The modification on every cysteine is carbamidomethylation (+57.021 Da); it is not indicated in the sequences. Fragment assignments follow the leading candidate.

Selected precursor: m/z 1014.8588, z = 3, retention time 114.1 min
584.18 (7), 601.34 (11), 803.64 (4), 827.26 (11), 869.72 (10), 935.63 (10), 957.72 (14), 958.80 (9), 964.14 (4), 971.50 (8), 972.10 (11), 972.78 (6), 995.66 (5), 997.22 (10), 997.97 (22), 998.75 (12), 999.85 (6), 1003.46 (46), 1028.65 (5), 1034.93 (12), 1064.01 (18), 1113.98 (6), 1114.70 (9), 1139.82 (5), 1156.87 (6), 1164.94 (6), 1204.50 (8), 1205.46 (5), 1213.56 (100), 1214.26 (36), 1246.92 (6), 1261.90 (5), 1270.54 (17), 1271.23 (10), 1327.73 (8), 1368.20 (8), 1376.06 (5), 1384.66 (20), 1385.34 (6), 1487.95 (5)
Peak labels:
y8 957.72
y9 1028.65
y10 1156.87
y13 1487.95
y15++ 869.72
y17++ 971.50
y19++ 1064.01
y21++ 1164.94
y22++ 1213.56
y23++ 1270.54
y25++ 1384.66
y10-NH3 1139.82
b5-NH3 601.34
b15-H2O++ 827.26
b23-H2O++ 1246.92
b19-H2O++ or b19-NH3++ 1034.93
y8 M+1 958.80
Top candidate: QFNNNPTTIAGFHLDTDQAPVLDELK(+8)K(+8) (0.99)
Modifications: a heavy SILAC label on K26 and a heavy SILAC label on K27 | Elemental formula: C122[13C]12H208N32[15N]4O44 | Theoretical neutral mass: 3041.5429 Da | Precursor mass error: +3.8 ppm | Bonds covered: 11 of 26 | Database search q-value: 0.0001 | Protein match: Uncharacterized protein (NWMN_1746, A0A0H3KHB9) | Position in protein: 25-51 | Measured neutral mass: 3041.555 Da | Order not shown by the fragments: Q1-F2, I9-A10, G11-F12, H13-L14, D15-D17, P20-K27

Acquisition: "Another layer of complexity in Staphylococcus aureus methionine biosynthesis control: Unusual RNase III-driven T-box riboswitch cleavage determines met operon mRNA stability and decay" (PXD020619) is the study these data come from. The sample analysed here came from Staphylococcus aureus subsp. aureus str. Newman. Proteolysis was carried out with trypsin. The data were collected using CID fragmentation. Fragments were measured at unit resolution, so match them within 0.5 m/z.